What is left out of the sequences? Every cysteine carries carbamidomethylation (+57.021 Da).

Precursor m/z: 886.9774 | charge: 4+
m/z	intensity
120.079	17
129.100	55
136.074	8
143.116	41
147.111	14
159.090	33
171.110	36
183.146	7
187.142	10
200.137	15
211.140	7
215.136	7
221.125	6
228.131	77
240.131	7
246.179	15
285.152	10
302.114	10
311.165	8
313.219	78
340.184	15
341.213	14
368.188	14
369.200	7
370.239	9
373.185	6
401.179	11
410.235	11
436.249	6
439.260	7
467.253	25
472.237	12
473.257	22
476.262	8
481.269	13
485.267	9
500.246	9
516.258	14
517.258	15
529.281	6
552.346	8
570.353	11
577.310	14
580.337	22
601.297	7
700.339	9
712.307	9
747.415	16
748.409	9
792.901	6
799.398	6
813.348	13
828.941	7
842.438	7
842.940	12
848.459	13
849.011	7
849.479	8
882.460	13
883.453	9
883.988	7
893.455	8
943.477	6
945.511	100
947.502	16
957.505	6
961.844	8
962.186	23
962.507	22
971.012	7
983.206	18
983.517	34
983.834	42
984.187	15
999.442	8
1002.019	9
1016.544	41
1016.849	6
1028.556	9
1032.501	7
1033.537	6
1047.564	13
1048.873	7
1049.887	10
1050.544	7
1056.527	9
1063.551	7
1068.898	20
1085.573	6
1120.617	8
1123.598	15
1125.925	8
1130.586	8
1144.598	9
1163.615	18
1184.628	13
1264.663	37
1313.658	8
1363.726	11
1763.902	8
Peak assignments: 147.111: y1, 246.179: y2, 476.262: y4, 577.310: y5, 747.415: y7, 848.459: y8, 945.511: y9, 473.257: y9++, 1016.544: y10, 1163.615: y11, 1264.663: y12, 1363.726: y13, 1763.902: y17, 882.460: y17++, 1049.887: y30+++, 1068.898: y31+++, 1144.598: y34+++, 171.110: b2, 228.131: b3, 341.213: b4, 129.100: y1-H2O, 481.269: b6-H2O, 580.337: b7-H2O, 1033.537: b21-NH3++, 143.116: a2, 200.137: a3, 313.219: a4, 187.142: internal LT-CO, 215.136: internal LT, 285.152: internal GGIG, 302.114: internal PGM[Oxidation], 401.179: internal PGM[Oxidation]V, 500.246: internal PGM[Oxidation]VV, 601.297: internal PGM[Oxidation]VVT, 120.079: imm F
Proposed sequence: IGGIGTVPVGRVETGM[Oxidation]IKPGM[Oxidation]VVTFAPTGLTTEVK
Estimated probability: 90%
Other candidates: none
Precursor error: -6.8 ppm
Explained intensity: 53%
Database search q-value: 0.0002
Observed mass: 3543.880 Da
Order not fixed by the main ion series: T6-K18, P19-V22, G29-L30, T32-E33

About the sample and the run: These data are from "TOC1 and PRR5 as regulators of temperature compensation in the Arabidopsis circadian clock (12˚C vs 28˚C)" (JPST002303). Sample origin: Arabidopsis thaliana. The protease here was trypsin. MS2 spectra: HCD, acquired on Orbitrap Exploris 480.